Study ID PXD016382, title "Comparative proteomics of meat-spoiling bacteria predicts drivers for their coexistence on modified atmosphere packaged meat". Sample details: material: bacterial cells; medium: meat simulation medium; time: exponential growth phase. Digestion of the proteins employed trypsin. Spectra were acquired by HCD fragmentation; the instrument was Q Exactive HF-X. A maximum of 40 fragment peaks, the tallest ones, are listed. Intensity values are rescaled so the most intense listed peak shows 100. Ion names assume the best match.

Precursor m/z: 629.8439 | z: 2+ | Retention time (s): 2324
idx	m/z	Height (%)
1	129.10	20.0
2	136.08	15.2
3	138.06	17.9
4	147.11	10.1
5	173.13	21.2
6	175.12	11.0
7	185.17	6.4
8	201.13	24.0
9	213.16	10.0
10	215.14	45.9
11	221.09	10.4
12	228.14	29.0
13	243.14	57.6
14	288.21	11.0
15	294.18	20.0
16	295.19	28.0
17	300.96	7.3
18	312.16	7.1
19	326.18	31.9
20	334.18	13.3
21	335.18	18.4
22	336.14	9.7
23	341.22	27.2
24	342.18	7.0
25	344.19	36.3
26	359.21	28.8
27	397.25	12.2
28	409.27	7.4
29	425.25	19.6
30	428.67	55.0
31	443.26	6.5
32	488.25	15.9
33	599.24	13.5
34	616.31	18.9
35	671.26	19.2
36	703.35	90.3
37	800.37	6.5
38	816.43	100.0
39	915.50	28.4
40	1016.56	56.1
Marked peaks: y1 +R 175.12, y3 +PS 359.21, y4 +E 488.25, y5 +Q 616.31, y6 +S 703.35, y7 +L 816.43, y8 +V 915.50, y9 +T 1016.56, b2 +LE 243.14, b3 +T 344.19, b4 +V 443.26, y3-NH3 342.18, b3-H2O 326.18, b4-H2O 425.25, a2 215.14, TV-CO internal 173.13, VL-CO internal 185.17, TV internal 201.13, VL internal 213.16
Suggested sequence: LETVLSQEPSR
Confidence: 99%
PTMs: none
Formula: C53H91N15O20
Error: +13.3 ppm
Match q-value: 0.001
Order not fixed by the main ion series: L1-E2, P9-S10